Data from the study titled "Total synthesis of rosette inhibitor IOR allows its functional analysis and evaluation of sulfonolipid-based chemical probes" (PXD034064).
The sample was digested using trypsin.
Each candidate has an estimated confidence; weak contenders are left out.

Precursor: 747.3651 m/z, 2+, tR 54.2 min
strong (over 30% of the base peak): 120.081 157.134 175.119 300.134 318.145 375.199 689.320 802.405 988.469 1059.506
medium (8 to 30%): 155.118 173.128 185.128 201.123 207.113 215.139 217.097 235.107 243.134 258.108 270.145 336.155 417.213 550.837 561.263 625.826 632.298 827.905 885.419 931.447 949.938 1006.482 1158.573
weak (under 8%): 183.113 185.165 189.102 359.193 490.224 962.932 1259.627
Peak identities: 175.12 [y1]; 375.20 [y3]; 490.22 [y4]; 561.26 [y5]; 632.30 [y6]; 689.32 [y7]; 802.41 [y8]; 931.45 [y9]; 988.47 [y10]; 1059.51 [y11]; 1158.57 [y12]; 1259.63 [y13]; 235.11 [b2]; 336.16 [b3]; 217.10 [b2-H2O]; 318.15 [b3-H2O]; 417.21 [b4-H2O]; 207.11 [a2]; 173.13 [internal TV-CO]; 183.11 [internal TV-H2O]; 201.12 [internal TV]; 215.14 [internal EL-CO]; 243.13 [internal EL]; 258.11 [internal AGE]; 359.19 [internal STVA]; 120.08 [imm F]
Sequence: FSTVAGELGAADAER (very strong)
Monoisotopic mass: 1492.7158 Da
Precursor mass error: -0.1 ppm
Bond coverage: 12 of 14
Residues the ladder does not order: F1-S2, A13-E14